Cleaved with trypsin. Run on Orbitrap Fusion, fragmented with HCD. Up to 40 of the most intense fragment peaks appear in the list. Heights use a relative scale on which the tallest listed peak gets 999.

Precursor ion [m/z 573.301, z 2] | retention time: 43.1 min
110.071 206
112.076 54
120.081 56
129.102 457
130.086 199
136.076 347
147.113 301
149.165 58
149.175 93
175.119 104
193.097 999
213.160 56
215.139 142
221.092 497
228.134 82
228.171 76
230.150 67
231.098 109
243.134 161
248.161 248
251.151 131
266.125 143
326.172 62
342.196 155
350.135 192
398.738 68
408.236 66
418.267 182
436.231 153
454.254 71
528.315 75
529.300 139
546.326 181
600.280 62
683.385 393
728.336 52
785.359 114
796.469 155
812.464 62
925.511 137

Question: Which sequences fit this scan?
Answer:
1. GYEIHQGITK [0.99]

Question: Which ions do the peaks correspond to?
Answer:
- imm. H, 110.071
- y1-18, 129.102
- y1-17, 130.086
- imm. Y, 136.076
- y1, 147.113
- a2, 193.097
- IT internal, 215.139
- b2, 221.092
- y2-18, 230.150
- EI internal, 243.134
- y2, 248.161
- IH internal, 251.151
- HQ internal, 266.125
- y6(2+), 342.196
- b3, 350.135
- y7(2+), 398.738
- y4, 418.267
- IHQG internal, 436.231
- y8-18(2+), 454.254
- y5-18, 528.315
- y5-17, 529.300
- y5, 546.326
- b5, 600.280
- y6, 683.385
- b6, 728.336
- b7, 785.359
- y7, 796.469
- y8, 925.511

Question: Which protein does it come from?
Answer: Cobyric acid synthase (cobQ, D5RA19), residues 399 to 408.

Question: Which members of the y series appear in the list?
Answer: y1, y2, y4, y5, y6, y7 and y8.